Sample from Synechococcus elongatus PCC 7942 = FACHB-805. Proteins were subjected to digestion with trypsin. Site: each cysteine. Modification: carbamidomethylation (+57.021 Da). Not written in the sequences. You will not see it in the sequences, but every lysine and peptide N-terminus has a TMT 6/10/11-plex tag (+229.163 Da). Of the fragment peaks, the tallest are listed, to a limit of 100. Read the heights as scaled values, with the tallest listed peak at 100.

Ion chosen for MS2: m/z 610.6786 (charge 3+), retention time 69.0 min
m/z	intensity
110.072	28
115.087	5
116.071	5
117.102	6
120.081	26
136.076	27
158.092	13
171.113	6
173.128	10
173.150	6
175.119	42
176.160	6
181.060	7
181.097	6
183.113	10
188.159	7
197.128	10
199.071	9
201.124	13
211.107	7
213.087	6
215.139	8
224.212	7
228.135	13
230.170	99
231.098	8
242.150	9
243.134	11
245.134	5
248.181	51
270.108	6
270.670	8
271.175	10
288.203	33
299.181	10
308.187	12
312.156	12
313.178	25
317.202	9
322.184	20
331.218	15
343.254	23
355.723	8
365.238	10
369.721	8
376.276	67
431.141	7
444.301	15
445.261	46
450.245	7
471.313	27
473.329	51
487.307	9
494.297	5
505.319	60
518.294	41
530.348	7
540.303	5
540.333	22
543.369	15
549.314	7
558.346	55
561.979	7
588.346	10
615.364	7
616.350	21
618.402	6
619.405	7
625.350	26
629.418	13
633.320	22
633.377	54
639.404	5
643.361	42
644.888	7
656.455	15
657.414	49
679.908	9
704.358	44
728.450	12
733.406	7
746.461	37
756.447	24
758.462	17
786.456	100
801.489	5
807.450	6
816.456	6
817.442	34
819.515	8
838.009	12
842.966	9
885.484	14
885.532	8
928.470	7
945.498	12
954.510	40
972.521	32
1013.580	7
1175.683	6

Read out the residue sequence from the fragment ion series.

With m/z 610.6786 and charge 3+, the precursor has a neutral mass of 1829.014 Da.

y series (read from the C-terminus; start 19.018, water plus a proton):
y1 175.119: +156.101 = R
y2 288.203: +113.084 = L/I
y4 518.294: +230.091 = a gap that could be E + T, or M + V
y5 633.320: +115.026 = D
y6 704.358: +71.038 = A
y7 817.442: +113.084 = L/I
y8 945.498: +128.056 = Q
Last y ion to whole peptide (MH+): 884.52 = a gap (residues unknown)

Start at 1.007 (a proton) and follow the b series from the N-terminus:
b1 343.254: +342.247 = L/I with the terminal +229.16
b2 471.313: +128.059 = Q
b3 558.346: +87.033 = S
b4 657.414: +99.068 = V
b5 786.456: +129.042 = E
b6 885.532: +99.076 = V
b7 1013.580: +128.048 = Q

Reading, N- to C-terminus: LQSVEVQLAD<230.091>LR (unresolved stretches are given as masses). I and L are not distinguished.

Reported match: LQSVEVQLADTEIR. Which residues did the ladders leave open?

230.091 = TE (calculated 230.090)
Whole peptide: calculated 1829.010 Da, measured 1829.014.

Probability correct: 99%
Identified fragments: 175.119: y1 +R, 288.203: y2 +I, 518.294: y4 +TE, 633.320: y5 +D, 704.358: y6 +A, 817.442: y7 +L, 945.498: y8 +Q, 343.254: b1 +L, 471.313: b2 +Q, 558.346: b3 +S, 657.414: b4 +V, 786.456: b5 +E, 885.532: b6 +V, 1013.580: b7 +Q, 158.092: y1-NH3, 271.175: y2-NH3, 928.470: y8-NH3, 540.333: b3-H2O, 639.404: b4-H2O, 530.348: a3, 629.418: a4, 758.462: a5, 230.170: intact tag